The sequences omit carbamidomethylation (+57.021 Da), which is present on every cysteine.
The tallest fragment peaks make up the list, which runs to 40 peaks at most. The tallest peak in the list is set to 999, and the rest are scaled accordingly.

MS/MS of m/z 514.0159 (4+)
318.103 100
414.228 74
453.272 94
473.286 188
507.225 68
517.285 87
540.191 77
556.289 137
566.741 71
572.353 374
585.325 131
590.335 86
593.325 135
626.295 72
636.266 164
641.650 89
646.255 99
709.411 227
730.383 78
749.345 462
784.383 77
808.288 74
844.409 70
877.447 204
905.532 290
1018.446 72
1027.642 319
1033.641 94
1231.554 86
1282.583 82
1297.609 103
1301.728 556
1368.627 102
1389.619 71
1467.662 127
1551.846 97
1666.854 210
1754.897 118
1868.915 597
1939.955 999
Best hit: IAN[Deamidated]SDSYHMKPVHVVQAR, low; else IANSDSYHMKPVHVVQAR at M+1, very low
Measured neutral mass: 2052.034 Da
What each peak is (first sequence): y4 at 473.286, y5 at 572.353, y6 at 709.411, y8 at 905.532, y8^2 at 453.272, y9 at 1033.641, y11 at 1301.728, y13 at 1551.846, y14 at 1666.854, y14^3 at 556.289, y15^2 at 877.447, y16 at 1868.915, y17 at 1939.955

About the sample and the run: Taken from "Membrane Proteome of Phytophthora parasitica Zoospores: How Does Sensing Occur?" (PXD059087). The sample was taken from Phytophthora nicotianae. Enzyme used for proteolysis: trypsin. MS instrument: timsTOF Pro.